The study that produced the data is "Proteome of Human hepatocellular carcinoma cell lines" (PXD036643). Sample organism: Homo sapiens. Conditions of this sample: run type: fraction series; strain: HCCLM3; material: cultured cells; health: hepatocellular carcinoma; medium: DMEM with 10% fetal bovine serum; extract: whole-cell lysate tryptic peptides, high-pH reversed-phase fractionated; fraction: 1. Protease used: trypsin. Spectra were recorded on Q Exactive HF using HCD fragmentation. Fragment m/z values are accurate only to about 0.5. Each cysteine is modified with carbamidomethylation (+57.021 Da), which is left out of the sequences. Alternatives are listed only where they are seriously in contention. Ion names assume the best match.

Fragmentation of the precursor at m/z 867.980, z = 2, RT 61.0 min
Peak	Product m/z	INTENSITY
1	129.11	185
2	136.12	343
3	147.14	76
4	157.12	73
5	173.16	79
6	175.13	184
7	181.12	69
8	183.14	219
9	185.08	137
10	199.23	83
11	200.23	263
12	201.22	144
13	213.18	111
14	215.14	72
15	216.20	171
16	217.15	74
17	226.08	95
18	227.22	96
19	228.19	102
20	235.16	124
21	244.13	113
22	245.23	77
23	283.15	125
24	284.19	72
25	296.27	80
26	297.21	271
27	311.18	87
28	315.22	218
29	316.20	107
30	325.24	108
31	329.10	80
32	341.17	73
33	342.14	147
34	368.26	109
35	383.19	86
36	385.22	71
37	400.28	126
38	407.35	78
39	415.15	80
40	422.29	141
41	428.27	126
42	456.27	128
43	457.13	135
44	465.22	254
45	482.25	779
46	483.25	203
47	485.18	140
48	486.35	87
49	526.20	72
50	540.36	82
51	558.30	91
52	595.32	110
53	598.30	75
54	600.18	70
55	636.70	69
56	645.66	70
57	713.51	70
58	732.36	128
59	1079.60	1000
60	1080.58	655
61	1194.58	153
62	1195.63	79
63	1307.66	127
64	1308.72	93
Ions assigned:
imm. Y 136.12
y1-H2O 157.12
a2 173.16
y1 175.13
b2-H2O 183.14
b3-H2O 297.21
b3 315.22
y3-NH3 368.26
y3 385.22
a4 400.28
b4 428.27
y4-NH3 465.22
y4 482.25
y4 13C 483.25
y9^2 540.36
y5 595.32
y10^2 598.30
y6 732.36
y9 1079.60
y9 13C 1080.58
y10 1194.58
y10 13C 1195.63
y11 1307.66
y11 13C 1308.72
Ranking:
* VTNILDPSYHIPPLR [99%]
Modifications: none | Molecular formula: C80H127N21O22 | Calculated monoisotopic mass: 1733.9465 Da | Share of listed intensity explained: 57% | Bonds covered: 9 of 14 | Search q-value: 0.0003 | From protein: Transmembrane 7 superfamily member 3 (TM7SF3, Q9NS93) | Residues: 528-542 | Taxon: Homo sapiens | Neutral mass: 1733.945 Da